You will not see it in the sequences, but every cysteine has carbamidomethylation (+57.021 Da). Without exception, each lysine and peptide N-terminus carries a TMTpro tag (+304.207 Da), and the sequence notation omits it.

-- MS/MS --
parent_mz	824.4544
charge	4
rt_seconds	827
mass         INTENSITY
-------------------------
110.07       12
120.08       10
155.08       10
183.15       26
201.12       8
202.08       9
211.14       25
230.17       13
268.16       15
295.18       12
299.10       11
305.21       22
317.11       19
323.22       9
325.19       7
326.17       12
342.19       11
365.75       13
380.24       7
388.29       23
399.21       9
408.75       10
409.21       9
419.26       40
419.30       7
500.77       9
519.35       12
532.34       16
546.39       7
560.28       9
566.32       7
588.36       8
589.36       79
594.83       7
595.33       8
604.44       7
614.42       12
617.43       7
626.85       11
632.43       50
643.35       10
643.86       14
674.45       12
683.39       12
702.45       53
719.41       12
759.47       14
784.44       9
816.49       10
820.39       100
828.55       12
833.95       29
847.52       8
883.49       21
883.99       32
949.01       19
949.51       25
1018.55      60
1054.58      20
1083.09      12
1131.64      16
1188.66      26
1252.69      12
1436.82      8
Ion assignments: y8 = 820.39 | b3 = 589.36 | b8 = 1018.55 | b4 = 702.45 | b1 = 419.26 | y14++ iso1 = 883.99 | y13++ = 833.95 | b10 = 1188.66 | PL-CO internal = 183.15 | PL internal = 211.14 | y15++ iso1 = 949.51 | whole tag = 305.21 | y14++ = 883.49 | y15++ = 949.01 | GGSD internal = 317.11 | b9 = 1131.64 | b2 = 532.34 | LGP internal = 268.16 | b5 = 759.47 | a4 = 674.45 | y10++ = 683.39 | y9 = 1252.69 | PLM internal = 342.19 | y9++ = 626.85 | GP internal = 155.08 | b6 = 816.49 | GGS internal = 202.08 | GPLM internal = 399.21 | y6 = 560.28 | VT internal = 201.12 | y11 = 1436.82 | ALK internal = 617.43 | LK internal = 546.39
Shortlist:
1. NIGIGGSDLGPLMVTEALKPYSSGGPR (very high, 99%)
Modifications: only the fixed ones | Chemical formula: C133[13C]14H242N34[15N]4O44S | Calculated monoisotopic mass: 3293.7939 Da | Precursor mass error: -1.6 ppm | Protein: Glucose-6-phosphate isomerase (GPI, P06744) | Position in protein: 154-180 | Taxon: Homo sapiens | Neutral mass: 3293.788 Da | Order not fixed by the main ion series: S7-D8, P11-L12, T15-E16, P20-Y21, S22-R27

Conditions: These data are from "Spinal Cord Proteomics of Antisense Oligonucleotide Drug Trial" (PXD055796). This sample is of Homo sapiens origin. Conditions of this sample: run type: fraction series; material: spinal cord tissue; extract: high-pH reversed-phase peptide fraction; fraction: 25. Enzyme used for proteolysis: trypsin. Precursors were fragmented using HCD; instrument: Orbitrap Astral.